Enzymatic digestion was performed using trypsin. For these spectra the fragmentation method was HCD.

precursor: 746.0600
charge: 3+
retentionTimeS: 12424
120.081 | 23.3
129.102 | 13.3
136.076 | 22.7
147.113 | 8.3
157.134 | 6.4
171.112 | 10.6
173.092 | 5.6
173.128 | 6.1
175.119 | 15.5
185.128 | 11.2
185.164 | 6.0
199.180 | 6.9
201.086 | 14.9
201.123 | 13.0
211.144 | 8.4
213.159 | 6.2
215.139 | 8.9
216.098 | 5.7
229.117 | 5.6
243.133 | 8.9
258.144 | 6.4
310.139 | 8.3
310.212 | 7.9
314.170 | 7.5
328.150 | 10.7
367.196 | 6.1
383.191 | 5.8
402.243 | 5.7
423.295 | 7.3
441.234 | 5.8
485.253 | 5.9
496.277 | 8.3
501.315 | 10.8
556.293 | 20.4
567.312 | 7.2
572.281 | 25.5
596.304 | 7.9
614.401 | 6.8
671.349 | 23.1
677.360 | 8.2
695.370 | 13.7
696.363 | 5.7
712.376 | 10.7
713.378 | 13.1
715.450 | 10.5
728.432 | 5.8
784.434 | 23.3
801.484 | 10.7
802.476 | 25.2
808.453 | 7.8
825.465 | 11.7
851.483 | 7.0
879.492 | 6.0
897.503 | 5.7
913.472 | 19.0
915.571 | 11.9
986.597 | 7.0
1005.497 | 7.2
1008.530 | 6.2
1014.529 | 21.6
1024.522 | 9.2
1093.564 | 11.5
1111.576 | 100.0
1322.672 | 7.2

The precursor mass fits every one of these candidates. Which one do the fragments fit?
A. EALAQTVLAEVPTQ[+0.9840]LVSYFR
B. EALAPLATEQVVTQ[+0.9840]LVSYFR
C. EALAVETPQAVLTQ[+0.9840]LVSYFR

A, peptide EALAQTVLAEVPTQ[+0.9840]LVSYFR.

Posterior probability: 90%
Ions assigned: {"y1 +R": 175.119, "y3 +YF": 485.253, "y3(2+)": 243.133, "y4 +S": 572.281, "y5 +V": 671.349, "y6 +L": 784.434, "y7 +Q[+0.9840]": 913.472, "y8 +T": 1014.529, "y9 +P": 1111.576, "y9(2+)": 556.293, "b2 +EA": 201.086, "b3 +L": 314.170, "b7": 713.378, "b9 +LA": 897.503, "y9-H2O": 1093.564, "y11-NH3": 1322.672, "b4-H2O": 367.196, "b6-H2O": 596.304, "b7-H2O": 695.370, "b7-NH3": 696.363, "b8-H2O": 808.453, "b9-H2O": 879.492, "b10-H2O": 1008.530, "a2": 173.092, "internal-AL-CO": 157.134, "internal-TV-CO": 173.128, "internal-AL": 185.128, "internal-VL-CO": 185.164, "internal-TV": 201.123, "internal-VL": 213.159, "internal-EV": 229.117, "internal-PTQ[+0.9840]-H2O": 310.139, "internal-PTQ[+0.9840]": 328.150, "internal-PTQ[+0.9840]L": 441.234, "imm F": 120.081, "imm Y": 136.076}